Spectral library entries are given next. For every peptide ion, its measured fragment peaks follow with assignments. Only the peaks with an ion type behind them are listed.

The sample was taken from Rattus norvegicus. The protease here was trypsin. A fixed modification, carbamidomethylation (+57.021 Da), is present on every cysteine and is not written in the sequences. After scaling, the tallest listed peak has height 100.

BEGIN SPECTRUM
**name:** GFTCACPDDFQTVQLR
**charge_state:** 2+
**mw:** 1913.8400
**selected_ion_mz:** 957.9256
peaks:
101.071 [13][Imm-Q] 120.081 [100][Imm-F] 133.043 [20][Imm-C(cam)] 158.092 [5][y1-NH3] 175.119 [20][y1]
177.102 [29][a2] 205.096 [14][b2] 288.133 [41][b3-H2O] 306.144 [19][b3] 328.113 [8][internal-PDD]
333.121 [9][internal-TCA] 416.259 [11][y3] 891.503 [14][y7] 1006.525 [9][y8] 1218.608 [46][y10]
1378.632 [11][y11]
END SPECTRUM
Estimated probability: 0.99

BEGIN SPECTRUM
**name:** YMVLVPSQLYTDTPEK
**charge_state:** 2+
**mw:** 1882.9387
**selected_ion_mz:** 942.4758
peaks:
101.071 [16][Imm-Q] 102.055 [6][Imm-E] 104.053 [4][Imm-M] 129.102 [13][y1-H2O] 130.086 [7][y1-NH3]
136.075 [41][Imm-Y] 147.112 [13][y1] 167.081 [4][internal-PS-H2O] 185.091 [5][internal-PS] 185.164 [17][internal-VL-CO]
199.107 [4][internal-TP] 203.121 [6][internal-MV-CO] 213.159 [29][internal-VL] 216.097 [5][internal-SQ] 227.102 [6][internal-PE]
231.115 [10][internal-MV] 258.144 [4][y2-H2O] 267.115 [57][a2] 277.153 [4][internal-LY] 295.110 [100][b2]
295.139 [12][internal-PSQ-H2O] 312.227 [8][internal-VLV] 313.150 [22][internal-PSQ] 344.199 [14][internal-MVL] 355.196 [4][y3-H2O]
373.207 [20][y3] 394.178 [66][b3] 426.233 [16][internal-PSQL] 474.255 [16][y4] 479.267 [8][a4]
507.262 [10][b4] 589.293 [7][internal-PSQLY] 690.330 [12][y6] 853.390 [12][y7] 966.475 [6][y8]
1260.607 [5][y11-H2O] 1278.617 [46][y11] 1377.687 [7][y12]
END SPECTRUM
Estimated probability: 0.99

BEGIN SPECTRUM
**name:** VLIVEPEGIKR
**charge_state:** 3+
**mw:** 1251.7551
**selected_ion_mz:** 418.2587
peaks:
102.055 [16][Imm-E] 112.087 [4][Imm-R-NH3] 158.092 [7][y1-NH3] 175.119 [43][y1] 185.165 [100][a2]
199.107 [9][internal-EP-CO] 199.180 [16][internal-LI-CO] 201.123 [22][internal-VE-CO] 209.092 [12][internal-EP-H2O] 213.159 [41][b2]
227.102 [5][internal-EP] 227.175 [9][internal-LI] 229.118 [10][internal-VE] 284.124 [6][internal-PEG] 292.679 [4][y5-H2O^2]
303.213 [5][y2] 342.201 [3][internal-IVE] 350.210 [36][y6^2] 405.727 [16][y7-H2O^2] 473.319 [21][y4]
602.361 [16][y5] 682.389 [4][y6-NH3] 699.414 [60][y6] 810.442 [5][y7-H2O] 828.454 [19][y7]
927.524 [9][y8]
END SPECTRUM
Estimated probability: 0.99

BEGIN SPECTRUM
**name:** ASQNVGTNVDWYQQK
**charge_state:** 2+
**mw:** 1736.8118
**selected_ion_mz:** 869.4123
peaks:
101.071 [100][Imm-Q] 129.102 [21][y1-H2O] 130.086 [18][y1-NH3] 136.076 [33][Imm-Y] 159.076 [20][b2]
186.123 [21][internal-NV-CO] 198.087 [23][internal-SQ-H2O] 214.118 [25][internal-NV] 216.098 [33][internal-SQ] 243.108 [47][internal-QN]
257.160 [21][y2-H2O] 258.145 [24][y2-NH3] 269.124 [20][b3-H2O] 275.171 [31][y2] 287.134 [22][b3]
292.128 [19][internal-YQ] 302.113 [20][internal-DW] 385.219 [37][y3-H2O] 386.203 [35][y3-NH3] 401.177 [32][b4]
403.229 [22][y3] 500.246 [26][b5] 566.293 [54][y4] 752.371 [44][y5] 1238.580 [36][y10]
END SPECTRUM
Estimated probability: 0.99